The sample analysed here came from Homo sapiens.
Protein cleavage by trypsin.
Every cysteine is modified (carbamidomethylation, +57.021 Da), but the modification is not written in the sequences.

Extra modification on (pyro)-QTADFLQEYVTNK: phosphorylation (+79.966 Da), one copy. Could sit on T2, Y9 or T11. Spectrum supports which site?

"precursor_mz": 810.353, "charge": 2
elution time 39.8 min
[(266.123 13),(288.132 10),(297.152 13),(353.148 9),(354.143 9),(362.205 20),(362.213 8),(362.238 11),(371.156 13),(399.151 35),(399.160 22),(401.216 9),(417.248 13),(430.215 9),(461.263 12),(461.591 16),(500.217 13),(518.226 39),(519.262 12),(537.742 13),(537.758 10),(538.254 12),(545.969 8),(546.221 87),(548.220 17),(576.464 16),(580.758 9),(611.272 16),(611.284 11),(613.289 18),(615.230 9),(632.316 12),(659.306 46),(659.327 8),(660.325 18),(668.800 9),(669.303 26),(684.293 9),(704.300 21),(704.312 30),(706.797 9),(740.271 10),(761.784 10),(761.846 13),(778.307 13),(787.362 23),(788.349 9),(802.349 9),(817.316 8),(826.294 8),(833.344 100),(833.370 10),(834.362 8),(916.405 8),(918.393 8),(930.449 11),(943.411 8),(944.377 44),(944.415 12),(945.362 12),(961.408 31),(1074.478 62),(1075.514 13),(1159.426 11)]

Modification site Y9, peptide (pyro)-QTADFLQEY(ph)VTNK. Y9 fits y3 at 362.205, y4 at 461.263 and b9 at 1159.426; the alternative, T11, fails to. Modification at Y9 explains b5 at 546.221, y6 at 833.344 and y8 at 1074.478; modification at T2 does not.

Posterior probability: 0.99
Assignments: 362.205 (y3), 371.156 (a4), 399.151 (b4), 461.263 (y4), 518.226 (a5), 537.742 (y8^2), 546.221 (b5), 611.284 (y9^2), 659.306 (b6), 668.800 (y10^2), 704.300 (y5), 704.312 (y11^2), 787.362 (b7), 833.344 (y6), 916.405 (b8), 943.411 (y7-18), 944.377 (y7-17), 961.408 (y7), 1074.478 (y8), 1159.426 (b9)